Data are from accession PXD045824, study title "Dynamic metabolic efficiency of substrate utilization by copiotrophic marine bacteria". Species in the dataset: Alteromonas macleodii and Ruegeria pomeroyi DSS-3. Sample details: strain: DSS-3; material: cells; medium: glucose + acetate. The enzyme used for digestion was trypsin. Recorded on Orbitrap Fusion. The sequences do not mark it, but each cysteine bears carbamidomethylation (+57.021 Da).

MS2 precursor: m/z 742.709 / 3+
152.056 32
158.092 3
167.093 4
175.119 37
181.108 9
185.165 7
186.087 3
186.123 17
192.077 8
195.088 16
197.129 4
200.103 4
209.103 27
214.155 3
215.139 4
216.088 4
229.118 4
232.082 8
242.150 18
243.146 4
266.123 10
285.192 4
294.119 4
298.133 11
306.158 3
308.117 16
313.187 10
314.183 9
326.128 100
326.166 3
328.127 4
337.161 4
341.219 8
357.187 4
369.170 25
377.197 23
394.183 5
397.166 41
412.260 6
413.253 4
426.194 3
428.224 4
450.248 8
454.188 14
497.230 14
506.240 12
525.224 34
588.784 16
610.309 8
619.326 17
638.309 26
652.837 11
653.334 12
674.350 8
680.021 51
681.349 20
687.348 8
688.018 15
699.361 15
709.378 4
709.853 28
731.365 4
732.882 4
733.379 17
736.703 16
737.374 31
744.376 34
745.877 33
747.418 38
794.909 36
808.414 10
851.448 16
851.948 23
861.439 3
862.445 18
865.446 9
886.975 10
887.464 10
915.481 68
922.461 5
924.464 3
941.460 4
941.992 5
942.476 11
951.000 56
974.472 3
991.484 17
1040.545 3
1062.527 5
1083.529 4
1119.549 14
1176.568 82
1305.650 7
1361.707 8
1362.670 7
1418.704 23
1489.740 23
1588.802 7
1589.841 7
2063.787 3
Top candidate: MGHAGAIVAGGKGGAEDKIEAMR, high
Mods: none
Explained intensity: 79%
Backbone bonds with an ion: 21 of 22
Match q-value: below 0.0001
Observed mass: 2225.105 Da
Matched peaks: 326.128 [b3], 1176.568 [y11], 915.481 [y19++], 951.000 [y20++], 680.021 [y21+++], 397.166 [b4], 747.418 [y6], 175.119 [y1], 794.909 [y16++], 525.224 [b6], 737.374 [b8], 709.853 [y14++], 209.103 [internal HA], 638.309 [b7], 369.170 [a4], 1418.704 [y14], 851.948 [b19-H2O++], 1489.740 [y15], 377.197 [y3], 681.349 [y13++], 862.445 [y7], 242.150 [internal GAI], 619.326 [y5], 991.484 [y8], 186.123 [internal GK], 195.088 [internal GH], 851.448 [y17++], 736.703 [parent-H2O+++], 308.117 [b3-H2O], 588.784 [y11++], 454.188 [b5], 1119.549 [y10], 497.230 [a6], 506.240 [y4], 653.334 [y12++ 13C], 652.837 [y12++], 298.133 [a3], 942.476 [y20-NH3++], 313.187 [internal AGAI], 886.975 [y18++], 266.123 [internal GHA], 808.414 [b9], 865.446 [b10], 181.108 [internal HA-CO], 314.183 [internal AGGK], 341.219 [internal GAIV], 610.309 [a7], 1588.802 [y16], 1062.527 [y9], 922.461 [b11], 941.992 [y20-H2O++], 200.103 [internal AGA], 167.093 [internal GH-CO], 243.146 [internal GGK], 337.161 [internal HAGA], 709.378 [a8], 186.087 [internal AGG], 426.194 [a5], 974.472 [y8-NH3], 158.092 [y1-NH3], 306.158 [y2]